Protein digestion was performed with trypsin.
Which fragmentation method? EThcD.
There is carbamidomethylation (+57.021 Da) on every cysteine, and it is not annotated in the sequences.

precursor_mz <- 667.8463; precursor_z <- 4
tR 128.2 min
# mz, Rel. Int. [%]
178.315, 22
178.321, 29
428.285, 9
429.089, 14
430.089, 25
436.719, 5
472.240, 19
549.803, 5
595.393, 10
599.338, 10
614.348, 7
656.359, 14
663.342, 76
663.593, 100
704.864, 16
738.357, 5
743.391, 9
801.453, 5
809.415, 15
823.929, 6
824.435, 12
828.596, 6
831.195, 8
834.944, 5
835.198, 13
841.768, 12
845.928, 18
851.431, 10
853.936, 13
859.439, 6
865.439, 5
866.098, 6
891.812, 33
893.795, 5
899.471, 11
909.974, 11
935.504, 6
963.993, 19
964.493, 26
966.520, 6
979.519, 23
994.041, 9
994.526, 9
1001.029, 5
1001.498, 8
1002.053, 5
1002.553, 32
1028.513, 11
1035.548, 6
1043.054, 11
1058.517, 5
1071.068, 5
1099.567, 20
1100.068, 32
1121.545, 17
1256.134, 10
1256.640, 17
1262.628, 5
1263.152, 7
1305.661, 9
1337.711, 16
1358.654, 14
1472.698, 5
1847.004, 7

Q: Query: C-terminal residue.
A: That is arginine (R).

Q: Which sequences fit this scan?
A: {"ELPDEHLKDYTNVIIEEADRLR": "99%"}

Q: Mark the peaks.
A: 428.285 is z3 | 436.719 is z7 2+ | 472.240 is c4 | 549.803 is z9 2+ | 599.338 is z10 2+ | 614.348 is z5 | 656.359 is z11 2+ | 663.342 is prec-H2O 4+ | 663.593 is prec-NH3 4+ | 743.391 is z6 | 809.415 is y20 3+ | 841.768 is z21 3+ | 845.928 is z14 2+ | 851.431 is c7 | 853.936 is y14 2+ | 899.471 is c15 2+ | 909.974 is z15 2+ | 963.993 is c16 2+ | 964.493 is c16 2+ iso1 | 966.520 is z16 2+ | 979.519 is c8 | 1028.513 is c17 2+ | 1043.054 is y17 2+ | 1099.567 is z18 2+ | 1100.068 is z18 2+ iso1 | 1121.545 is c19 2+ | 1256.134 is c21 2+ | 1256.640 is c21 2+ iso1 | 1358.654 is c11 | 1472.698 is c12

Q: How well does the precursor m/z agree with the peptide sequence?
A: m/z (calc) = 667.8449; error = +2.1 ppm.

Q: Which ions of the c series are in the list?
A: c4, c7, c8, c11, c12, c15, c16, c17, c19 and c21.

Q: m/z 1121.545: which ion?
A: Ion: c19 2+. m/z: 1121.545. Corresponds to the first 19 residues (ELPDEHLKDYTNVIIEEAD), charge 2+.